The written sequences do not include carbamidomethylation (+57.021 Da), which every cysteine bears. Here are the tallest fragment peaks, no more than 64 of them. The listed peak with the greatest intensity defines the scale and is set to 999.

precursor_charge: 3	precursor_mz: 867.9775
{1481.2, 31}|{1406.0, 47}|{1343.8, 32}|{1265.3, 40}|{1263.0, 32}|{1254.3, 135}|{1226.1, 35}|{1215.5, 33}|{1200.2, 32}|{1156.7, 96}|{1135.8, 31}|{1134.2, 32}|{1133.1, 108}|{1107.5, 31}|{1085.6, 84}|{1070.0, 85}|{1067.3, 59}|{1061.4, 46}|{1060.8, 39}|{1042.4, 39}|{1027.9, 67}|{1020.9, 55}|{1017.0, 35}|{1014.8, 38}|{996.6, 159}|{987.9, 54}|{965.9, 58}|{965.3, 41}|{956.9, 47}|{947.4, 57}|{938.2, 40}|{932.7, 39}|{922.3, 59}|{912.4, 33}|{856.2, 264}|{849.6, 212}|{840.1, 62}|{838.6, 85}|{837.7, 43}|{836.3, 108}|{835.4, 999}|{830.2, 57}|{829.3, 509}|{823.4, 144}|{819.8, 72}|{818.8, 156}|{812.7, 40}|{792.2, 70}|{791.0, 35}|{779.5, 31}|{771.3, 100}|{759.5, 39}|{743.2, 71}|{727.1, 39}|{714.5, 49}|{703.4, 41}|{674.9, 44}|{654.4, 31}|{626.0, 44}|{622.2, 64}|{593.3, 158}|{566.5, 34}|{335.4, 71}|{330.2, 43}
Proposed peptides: {"SPTPSTTSS(ph)PCASEADS(ph)GEEECR": 0.75, "SPTPSTTSS(ph)PCAS(ph)EADSGEEECR": 0.05}
Peak labels, taking the likeliest candidate: [(593.3, "y4"), (626.0, "y11-H3PO4++"), (654.4, "b7-H2O"), (674.9, "y11++"), (759.5, "b8"), (771.3, "b15++"), (779.5, "y6"), (829.3, "b16++"), (835.4, "parent-H3PO4+++"), (838.6, "y14++"), (912.4, "b17++"), (922.3, "y15++"), (965.9, "y16++"), (996.6, "b19-H2O++"), (1020.9, "b20-H3PO4++"), (1070.0, "b20++"), (1085.6, "b21-H3PO4++ or b11-H3PO4"), (1156.7, "b12-H3PO4"), (1254.3, "b12")]

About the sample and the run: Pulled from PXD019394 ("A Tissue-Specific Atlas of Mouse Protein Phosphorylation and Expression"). The sample was prepared from Mus musculus. The sample: run type: fraction series; material: testis; extract: phosphopeptides, SCX-IMAC enrichment; fraction: 2. The proteins were cleaved with trypsin. The mass spectrometer used was LTQ Orbitrap, with CID as the fragmentation method. Fragment masses are of low resolution, good to about 0.5 m/z.